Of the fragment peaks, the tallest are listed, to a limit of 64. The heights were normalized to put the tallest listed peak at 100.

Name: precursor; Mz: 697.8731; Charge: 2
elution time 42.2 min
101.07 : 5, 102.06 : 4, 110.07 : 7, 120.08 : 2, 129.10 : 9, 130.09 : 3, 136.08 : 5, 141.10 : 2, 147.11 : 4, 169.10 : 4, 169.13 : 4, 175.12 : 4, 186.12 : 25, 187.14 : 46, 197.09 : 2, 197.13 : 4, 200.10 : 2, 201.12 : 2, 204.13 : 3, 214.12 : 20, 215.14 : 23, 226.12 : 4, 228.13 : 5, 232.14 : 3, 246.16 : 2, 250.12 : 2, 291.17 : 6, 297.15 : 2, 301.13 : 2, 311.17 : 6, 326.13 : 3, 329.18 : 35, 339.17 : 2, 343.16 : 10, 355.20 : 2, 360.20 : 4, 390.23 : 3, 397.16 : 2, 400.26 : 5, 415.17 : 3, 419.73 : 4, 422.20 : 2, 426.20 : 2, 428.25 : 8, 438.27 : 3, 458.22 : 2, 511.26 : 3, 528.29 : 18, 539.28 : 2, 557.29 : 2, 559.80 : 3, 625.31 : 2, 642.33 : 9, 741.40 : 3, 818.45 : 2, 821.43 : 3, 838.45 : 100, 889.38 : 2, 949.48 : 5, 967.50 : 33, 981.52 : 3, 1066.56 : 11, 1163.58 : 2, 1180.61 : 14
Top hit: TINVEPVNPAGAGR (very high, 99%)
Modifications: none | Chemical formula: C59H99N19O20 | Protein match: RNA cytidine acetyltransferase (l(1)G0020, Q9W3C1) | Protein's organism: Drosophila melanogaster | Precursor neutral mass: 1393.732 Da | Residues the ladder does not order: T1-I2, P9-A10, G11-A12
What each peak is: 838.45 -> y9; 187.14 -> a2; 329.18 -> b3; 967.50 -> y10; 186.12 -> int(NV-CO); 215.14 -> b2; 214.12 -> int(NV); 528.29 -> y6; 1180.61 -> y12; 1066.56 -> y11; 343.16 -> int(NVE); 642.33 -> y7; 428.25 -> b4; 311.17 -> b3-H2O; 949.48 -> y10-H2O; 400.26 -> a4; 228.13 -> int(IN); 419.73 -> y9++; 175.12 -> y1; 169.10 -> int(PA); 197.13 -> b2-H2O; 360.20 -> y4; 102.06 -> immonium E; 226.12 -> int(PAG); 741.40 -> y8; 821.43 -> y9-NH3; 511.26 -> y6-NH3; 232.14 -> y2; 141.10 -> int(PA-CO); 625.31 -> y7-NH3; 297.15 -> int(PAGA); 1163.58 -> y12-NH3; 539.28 -> b5-H2O; 557.29 -> b5; 200.10 -> int(AGA)

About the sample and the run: The analysed material came from Drosophila melanogaster. Digest: trypsin. Instrument = Q Exactive; fragmentation = HCD.